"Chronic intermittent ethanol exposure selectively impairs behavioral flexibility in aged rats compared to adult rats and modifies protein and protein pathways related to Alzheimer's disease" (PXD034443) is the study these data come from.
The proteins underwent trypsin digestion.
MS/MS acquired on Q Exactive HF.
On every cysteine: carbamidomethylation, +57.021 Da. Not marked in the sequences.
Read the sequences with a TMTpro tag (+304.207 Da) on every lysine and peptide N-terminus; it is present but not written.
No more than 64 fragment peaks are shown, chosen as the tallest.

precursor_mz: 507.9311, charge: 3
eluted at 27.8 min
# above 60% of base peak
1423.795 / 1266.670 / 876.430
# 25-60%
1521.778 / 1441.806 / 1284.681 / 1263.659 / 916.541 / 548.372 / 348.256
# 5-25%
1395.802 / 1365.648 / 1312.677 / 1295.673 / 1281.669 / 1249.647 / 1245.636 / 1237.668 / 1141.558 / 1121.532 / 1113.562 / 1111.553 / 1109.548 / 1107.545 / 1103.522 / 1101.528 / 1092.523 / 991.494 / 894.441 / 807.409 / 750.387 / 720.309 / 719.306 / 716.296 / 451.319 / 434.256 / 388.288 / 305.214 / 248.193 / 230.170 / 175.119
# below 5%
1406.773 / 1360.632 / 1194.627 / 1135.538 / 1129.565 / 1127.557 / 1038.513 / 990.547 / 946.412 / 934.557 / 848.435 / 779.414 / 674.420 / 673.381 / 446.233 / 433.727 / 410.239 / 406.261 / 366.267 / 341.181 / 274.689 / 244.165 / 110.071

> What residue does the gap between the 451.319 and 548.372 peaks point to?
Measured gap 97.053 versus residue mass 97.053: a match to proline (P).

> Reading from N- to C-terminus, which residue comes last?
K, that is, lysine.

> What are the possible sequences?
ECRGS(+79.97)PK (0.99)

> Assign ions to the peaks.
451.32 y1+; 548.37 y2+; 274.69 y2++; 434.26 b1+; 750.39 b3+; 807.41 b4+; 674.42 y4-H3PO4+; 990.55 y6-H3PO4+; 876.43 b5-H3PO4+; 406.26 a1+; 779.41 a4+; 1521.78 precursor+; 305.21 cleaved tag